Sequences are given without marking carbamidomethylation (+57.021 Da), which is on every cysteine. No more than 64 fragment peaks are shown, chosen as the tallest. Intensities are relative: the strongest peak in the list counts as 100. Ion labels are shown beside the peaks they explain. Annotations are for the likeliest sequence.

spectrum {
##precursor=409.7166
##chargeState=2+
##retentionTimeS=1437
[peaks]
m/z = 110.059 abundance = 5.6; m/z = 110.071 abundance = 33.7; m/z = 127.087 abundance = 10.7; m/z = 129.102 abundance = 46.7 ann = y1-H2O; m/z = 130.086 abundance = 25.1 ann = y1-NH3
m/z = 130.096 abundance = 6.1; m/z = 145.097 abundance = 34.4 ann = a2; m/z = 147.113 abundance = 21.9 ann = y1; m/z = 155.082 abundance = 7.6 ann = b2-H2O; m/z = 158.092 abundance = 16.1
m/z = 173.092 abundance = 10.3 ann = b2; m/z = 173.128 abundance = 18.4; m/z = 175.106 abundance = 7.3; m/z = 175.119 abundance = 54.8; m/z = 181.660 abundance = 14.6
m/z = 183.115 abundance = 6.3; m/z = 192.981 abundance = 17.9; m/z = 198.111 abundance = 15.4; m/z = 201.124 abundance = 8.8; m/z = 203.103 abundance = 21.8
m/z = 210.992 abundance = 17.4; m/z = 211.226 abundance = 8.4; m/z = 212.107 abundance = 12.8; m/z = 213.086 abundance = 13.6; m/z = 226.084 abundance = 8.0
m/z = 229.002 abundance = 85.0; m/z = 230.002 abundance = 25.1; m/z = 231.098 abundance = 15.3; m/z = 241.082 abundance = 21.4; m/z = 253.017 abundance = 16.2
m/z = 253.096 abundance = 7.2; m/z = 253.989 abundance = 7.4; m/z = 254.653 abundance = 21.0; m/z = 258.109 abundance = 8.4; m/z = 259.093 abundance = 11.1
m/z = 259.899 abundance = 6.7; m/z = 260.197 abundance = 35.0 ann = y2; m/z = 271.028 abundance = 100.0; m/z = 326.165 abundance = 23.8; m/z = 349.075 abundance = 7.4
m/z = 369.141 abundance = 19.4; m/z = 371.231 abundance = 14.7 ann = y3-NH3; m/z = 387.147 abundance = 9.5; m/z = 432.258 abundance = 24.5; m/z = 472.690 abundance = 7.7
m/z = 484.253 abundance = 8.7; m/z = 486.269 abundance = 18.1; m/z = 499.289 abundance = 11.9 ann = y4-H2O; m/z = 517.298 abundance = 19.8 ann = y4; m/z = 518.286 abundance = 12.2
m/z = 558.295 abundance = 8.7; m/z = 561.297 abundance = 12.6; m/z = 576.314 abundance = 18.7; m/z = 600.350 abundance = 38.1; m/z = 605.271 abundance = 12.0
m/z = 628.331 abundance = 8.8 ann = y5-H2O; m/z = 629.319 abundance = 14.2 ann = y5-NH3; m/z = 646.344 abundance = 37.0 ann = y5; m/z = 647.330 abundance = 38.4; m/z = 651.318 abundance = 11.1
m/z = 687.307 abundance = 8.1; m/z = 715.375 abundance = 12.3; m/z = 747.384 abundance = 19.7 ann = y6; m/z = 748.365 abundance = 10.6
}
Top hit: ATEEQLK
Reliability: 0.99
Theoretical neutral mass: 817.4181 Da
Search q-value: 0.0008
Stretches of unproven order: E4-Q5

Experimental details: The specimen is from Mycobacterium tuberculosis H37Rv. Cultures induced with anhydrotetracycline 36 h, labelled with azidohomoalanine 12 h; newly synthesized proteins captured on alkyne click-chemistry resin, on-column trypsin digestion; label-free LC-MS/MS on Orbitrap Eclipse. Protein digestion was performed with trypsin. Run on Orbitrap Eclipse.